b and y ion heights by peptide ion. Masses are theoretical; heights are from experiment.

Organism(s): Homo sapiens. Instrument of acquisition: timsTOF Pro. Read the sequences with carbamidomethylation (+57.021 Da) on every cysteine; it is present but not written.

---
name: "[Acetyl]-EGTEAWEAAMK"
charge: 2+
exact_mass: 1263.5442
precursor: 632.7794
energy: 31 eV
mz: [330.1296, 459.1722, 716.2886, 735.3494, 806.3865, 935.4291, 1036.4768]
relInt: [784, 999, 570, 807, 401, 948, 632]
label: ["b3", "b4", "b6", "y6", "y7", "y8", "y9"]

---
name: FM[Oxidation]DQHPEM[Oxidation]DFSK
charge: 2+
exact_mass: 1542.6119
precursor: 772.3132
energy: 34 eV
mz: [295.1111, 381.2133, 410.1380, 496.2402, 643.2756, 675.2555, 772.3083, 772.3182, 869.3710, 1006.4299, 1048.3862, 1134.4884, 1249.5154, 1310.4817]
relInt: [270, 214, 109, 155, 224, 138, 999, 255, 86, 120, 86, 89, 39, 128]
label: ["b2", "y3", "b3", "y4", "y5", "b5", "b6", "y6", "y7", "y8", "b8", "y9", "y10", "b10"]

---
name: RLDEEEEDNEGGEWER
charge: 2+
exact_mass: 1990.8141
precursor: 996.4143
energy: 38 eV
mz: [385.2194, 619.2834, 976.4119, 1016.4167, 1349.5240]
relInt: [648, 999, 587, 342, 245]
label: ["b3", "y4", "y8", "b8", "y11"]

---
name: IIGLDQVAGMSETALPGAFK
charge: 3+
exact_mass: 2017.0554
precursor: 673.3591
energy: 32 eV
mz: [284.1969, 294.1812, 365.2183, 397.2809, 422.2398, 467.2556, 512.3079, 519.2925, 576.2919, 632.3766, 640.3212, 640.3665, 703.4138, 739.4349, 753.8847, 804.4614, 810.4720, 867.4935, 933.5040, 998.5339, 1020.5360, 1208.5980, 1214.6085]
relInt: [225, 289, 231, 459, 170, 238, 286, 999, 411, 610, 463, 379, 77, 315, 247, 678, 241, 228, 177, 215, 289, 106, 80]
label: ["b3", "y2", "y3", "b4", "y4", "y9++", "b5", "y5", "y11++", "y6", "y13++", "b6", "y7", "b7", "y15++", "y8", "b8", "b9", "y9", "b10", "y10", "y12", "b12"]

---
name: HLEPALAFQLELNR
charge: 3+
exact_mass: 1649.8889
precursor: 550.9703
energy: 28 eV
mz: [402.2459, 440.2398, 460.2534, 477.2456, 531.2885, 548.2827, 560.8111, 644.3726, 661.3668, 732.4039, 772.4312, 879.4723, 919.4996, 990.5367]
relInt: [999, 407, 513, 402, 745, 518, 120, 509, 666, 204, 421, 245, 416, 314]
label: ["y3", "b8++", "y7++", "b4", "y4", "b5", "b10++", "y5", "b6", "b7", "y6", "b8", "y7", "y8"]

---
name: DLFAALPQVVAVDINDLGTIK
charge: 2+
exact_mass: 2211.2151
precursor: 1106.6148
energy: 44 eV
mz: [447.2238, 631.3450, 988.5309, 1087.5994, 1581.8846]
relInt: [721, 999, 444, 500, 620]
label: ["b4", "b6", "y9", "y10", "y15"]

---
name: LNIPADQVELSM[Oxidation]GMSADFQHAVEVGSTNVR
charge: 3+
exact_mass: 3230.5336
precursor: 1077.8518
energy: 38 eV
mz: [624.3351, 722.3706, 851.4622, 960.5109, 1026.4673, 1069.9833, 1093.5887, 1168.6069, 1180.6208, 1191.0466, 1397.6422]
relInt: [999, 635, 418, 519, 635, 70, 813, 318, 728, 519, 534]
label: ["b6", "y13++", "b8", "y9", "y19++", "y20++", "b10", "y11", "b11", "y22++", "y26++"]

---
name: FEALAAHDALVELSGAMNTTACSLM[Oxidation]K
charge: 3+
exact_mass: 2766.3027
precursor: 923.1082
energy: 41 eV
mz: [277.1183, 294.1482, 348.1554, 407.2323, 461.2395, 494.2643, 520.2640, 532.2766, 569.7982, 586.7590, 634.3195, 650.7883, 654.2949, 690.8615, 694.3044, 725.3320, 734.3776, 740.3726, 762.8883, 798.4069, 826.3798, 855.3995, 920.9485, 926.4366, 927.4274, 1039.5208, 1041.4703, 1138.5891, 1172.5109, 1243.5480, 1267.6317, 1300.5695, 1311.1058, 1380.7158, 1387.6014, 1500.6855]
relInt: [348, 101, 666, 362, 116, 657, 589, 280, 748, 647, 999, 425, 333, 550, 314, 188, 430, 275, 372, 343, 473, 449, 410, 270, 275, 449, 92, 454, 304, 367, 299, 203, 323, 304, 121, 111]
label: ["b2", "y2", "b3", "y3", "b4", "y4", "b10++", "b5", "b11++", "y10++", "b12++", "y12++", "y5", "b13++", "y13++", "y6", "b14++", "b7", "b15++", "b16++", "y7", "b8", "b18++", "b9", "y8", "b10", "y9", "b11", "y10", "y11", "b12", "y12", "b25++", "b13", "y13", "y14"]

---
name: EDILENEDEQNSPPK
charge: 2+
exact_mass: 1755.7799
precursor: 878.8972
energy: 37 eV
mz: [341.2183, 358.1609, 428.2504, 471.2449, 600.2875, 1157.5070]
relInt: [999, 378, 372, 487, 573, 469]
label: ["y3", "b3", "y4", "b4", "b5", "y10"]

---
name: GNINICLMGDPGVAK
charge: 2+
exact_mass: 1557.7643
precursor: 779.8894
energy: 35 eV
mz: [399.1987, 471.2926, 512.2827, 586.3195, 643.3409, 672.3134, 774.3815, 785.3975, 887.4655, 1047.4962, 1088.4863, 1274.6232]
relInt: [291, 999, 394, 561, 334, 304, 429, 317, 532, 240, 394, 527]
label: ["b4", "y5", "b5", "y6", "y7", "b6", "y8", "b7", "y9", "y10", "b10", "y12"]

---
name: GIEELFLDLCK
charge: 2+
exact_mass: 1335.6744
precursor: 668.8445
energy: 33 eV
mz: [300.1554, 307.1435, 420.2275, 429.1980, 535.2545, 542.2820, 648.3385, 689.3505, 795.4069, 802.4345, 908.4910, 917.4615, 1030.5455, 1037.5336, 1166.5762, 1190.5762]
relInt: [410, 316, 999, 567, 672, 450, 287, 294, 836, 153, 527, 160, 269, 465, 160, 200]
label: ["b3", "y2", "y3", "b4", "y4", "b5", "y5", "b6", "y6", "b7", "y7", "b8", "b9", "y8", "y9", "b10"]